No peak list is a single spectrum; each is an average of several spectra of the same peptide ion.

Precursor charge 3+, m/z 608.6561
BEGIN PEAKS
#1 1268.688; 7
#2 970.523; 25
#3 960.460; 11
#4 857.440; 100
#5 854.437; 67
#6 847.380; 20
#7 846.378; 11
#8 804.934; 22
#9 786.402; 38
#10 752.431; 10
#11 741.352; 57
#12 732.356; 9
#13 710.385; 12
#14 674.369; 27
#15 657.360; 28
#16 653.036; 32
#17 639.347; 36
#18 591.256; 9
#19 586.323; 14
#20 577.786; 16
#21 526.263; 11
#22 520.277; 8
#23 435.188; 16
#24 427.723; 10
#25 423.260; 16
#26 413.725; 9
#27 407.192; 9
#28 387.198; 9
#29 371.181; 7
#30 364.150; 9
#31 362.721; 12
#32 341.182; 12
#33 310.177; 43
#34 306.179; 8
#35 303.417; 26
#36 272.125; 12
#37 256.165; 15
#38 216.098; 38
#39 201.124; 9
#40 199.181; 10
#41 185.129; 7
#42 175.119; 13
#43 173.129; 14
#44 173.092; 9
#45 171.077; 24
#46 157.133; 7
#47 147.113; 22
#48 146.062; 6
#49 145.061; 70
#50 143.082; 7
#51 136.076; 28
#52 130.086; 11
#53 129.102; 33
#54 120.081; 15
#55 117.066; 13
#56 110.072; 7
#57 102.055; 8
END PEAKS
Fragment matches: {"y1": 147.113, "y2": 310.177, "y3": 423.260, "y4": 586.323, "y5": 657.360, "y6": 786.402, "y7": 857.440, "y8": 970.523, "y11": 1268.688, "y14^2+": 804.934, "b2": 145.061, "b3": 216.098, "b8": 741.352, "b8^2+": 371.181, "b9": 854.437, "b9^2+": 427.723, "y1-H2O": 129.102, "y1-NH3": 130.086, "a2": 117.066, "internal-LA-CO": 157.133, "internal-LA": 185.129, "internal-AEA": 272.125, "internal-PDK": 341.182, "internal-EAY": 364.150, "internal-AEAY": 435.188, "internal-PDKAN": 526.263, "internal-PDKANL": 639.347, "imm E": 102.055, "imm Y": 136.076, "b2 isotope": 146.062}
Likeliest peptide: SGAPDKANLLAEAYIYK
Est. probability: 0.99
Modifications: none
Formula: C83H130N20O26
Cleavages seen: 12 of 16
Protein match: Poly-beta-1,6-N-acetyl-D-glucosamine export protein (pgaA, P69434)

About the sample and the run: The sample was taken from Escherichia coli. The fragmentation method was HCD.